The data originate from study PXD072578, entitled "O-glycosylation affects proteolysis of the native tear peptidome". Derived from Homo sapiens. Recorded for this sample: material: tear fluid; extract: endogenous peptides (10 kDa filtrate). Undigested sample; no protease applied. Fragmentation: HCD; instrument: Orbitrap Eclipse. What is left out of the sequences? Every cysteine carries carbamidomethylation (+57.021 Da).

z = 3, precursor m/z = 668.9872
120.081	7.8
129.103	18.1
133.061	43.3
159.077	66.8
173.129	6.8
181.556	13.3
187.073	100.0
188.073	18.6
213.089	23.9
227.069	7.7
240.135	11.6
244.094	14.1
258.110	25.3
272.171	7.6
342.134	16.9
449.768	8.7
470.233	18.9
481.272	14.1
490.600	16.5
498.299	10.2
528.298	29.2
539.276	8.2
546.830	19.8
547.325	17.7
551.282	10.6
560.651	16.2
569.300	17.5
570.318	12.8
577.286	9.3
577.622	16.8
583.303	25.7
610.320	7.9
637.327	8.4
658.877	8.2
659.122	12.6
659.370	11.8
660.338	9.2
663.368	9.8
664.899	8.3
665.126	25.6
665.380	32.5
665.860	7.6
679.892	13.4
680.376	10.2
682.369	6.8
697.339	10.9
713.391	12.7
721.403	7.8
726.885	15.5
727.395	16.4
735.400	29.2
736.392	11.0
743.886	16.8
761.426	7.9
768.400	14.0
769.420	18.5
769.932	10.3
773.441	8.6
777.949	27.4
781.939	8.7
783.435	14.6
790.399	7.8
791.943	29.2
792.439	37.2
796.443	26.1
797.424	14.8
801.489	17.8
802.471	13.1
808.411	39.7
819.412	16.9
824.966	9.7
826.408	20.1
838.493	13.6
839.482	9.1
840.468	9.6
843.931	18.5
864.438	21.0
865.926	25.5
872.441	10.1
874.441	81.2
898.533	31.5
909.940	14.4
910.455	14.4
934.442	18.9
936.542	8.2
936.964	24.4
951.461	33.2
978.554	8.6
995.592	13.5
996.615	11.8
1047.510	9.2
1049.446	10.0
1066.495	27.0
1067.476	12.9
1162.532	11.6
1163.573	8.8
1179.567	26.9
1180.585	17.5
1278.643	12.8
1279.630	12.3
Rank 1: DAAPDEKVLDSGFREIEN
Assignment confidence: confident
Elemental formula: C85H133N23O33
Intensity explained: 38%
Bond coverage: 11 of 17
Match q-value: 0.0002
Organism: Homo sapiens
Explained peaks: immonium F 120.081; y1 133.061; a2 159.077; b2 187.073; internal AAP 240.135; y2-H2O 244.094; b3 258.110; internal PDE 342.134; internal PDEK 470.233; internal PDEKV 569.300; y5 660.338; y13++ 768.400; b8 826.408; y7 864.438; y15-NH3++ 865.926; b16++ 872.441; y15++ 874.441; y16++ 909.940; y8-NH3 934.442; b17++ 936.964; y8 951.461; y9-NH3 1049.446; y9 1066.495; y10-NH3 1162.532; y10 1179.567; y11 1278.643